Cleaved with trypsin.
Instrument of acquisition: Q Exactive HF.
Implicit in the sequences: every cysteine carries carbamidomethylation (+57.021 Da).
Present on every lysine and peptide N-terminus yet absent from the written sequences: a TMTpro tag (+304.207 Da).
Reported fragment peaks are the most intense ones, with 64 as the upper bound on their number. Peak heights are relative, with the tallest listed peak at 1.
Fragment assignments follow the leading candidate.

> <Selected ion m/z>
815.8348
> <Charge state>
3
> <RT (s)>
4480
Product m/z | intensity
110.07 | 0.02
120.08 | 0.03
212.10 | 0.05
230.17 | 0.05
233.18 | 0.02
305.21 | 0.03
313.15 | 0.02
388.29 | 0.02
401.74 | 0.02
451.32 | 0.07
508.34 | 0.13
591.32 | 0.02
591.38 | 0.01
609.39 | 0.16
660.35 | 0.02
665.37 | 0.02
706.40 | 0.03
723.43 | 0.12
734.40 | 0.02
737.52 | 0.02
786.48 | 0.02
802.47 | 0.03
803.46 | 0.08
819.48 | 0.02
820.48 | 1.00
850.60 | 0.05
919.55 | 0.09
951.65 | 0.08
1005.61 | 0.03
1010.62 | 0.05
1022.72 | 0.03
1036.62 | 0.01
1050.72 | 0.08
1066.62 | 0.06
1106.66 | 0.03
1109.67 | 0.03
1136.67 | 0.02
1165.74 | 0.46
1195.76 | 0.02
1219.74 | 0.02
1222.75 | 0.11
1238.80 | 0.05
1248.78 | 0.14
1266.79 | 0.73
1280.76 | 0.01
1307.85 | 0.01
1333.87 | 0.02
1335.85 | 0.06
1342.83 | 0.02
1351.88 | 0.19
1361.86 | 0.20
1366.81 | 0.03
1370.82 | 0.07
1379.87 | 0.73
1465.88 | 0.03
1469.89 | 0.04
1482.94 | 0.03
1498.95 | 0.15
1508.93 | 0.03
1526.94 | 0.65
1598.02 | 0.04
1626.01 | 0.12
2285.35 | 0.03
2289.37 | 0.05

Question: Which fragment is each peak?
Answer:
451.32 y1
508.34 y2
609.39 y3
723.43 y4
820.48 y5
919.55 y6
1066.62 y7
1280.76 y9
737.52 b1
850.60 b2
951.65 b3
1050.72 b4
1165.74 b5
1266.79 b6
1379.87 b7
1526.94 b8
1626.01 b9
591.38 y3-H2O
706.40 y4-NH3
802.47 y5-H2O
803.46 y5-NH3
401.74 y5-H2O^2
1248.78 b6-H2O
1361.86 b7-H2O
1508.93 b8-H2O
1022.72 a4
1238.80 a6
1351.88 a7
1498.95 a8
1598.02 a9
212.10 int(PN)
313.15 int(PNT)
120.08 imm F
305.21 whole tag

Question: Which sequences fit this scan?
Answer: {"KLTVDTIFVPNTGK": "99%"}

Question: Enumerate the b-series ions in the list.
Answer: b1, b2, b3, b4, b5, b6, b7, b8 and b9.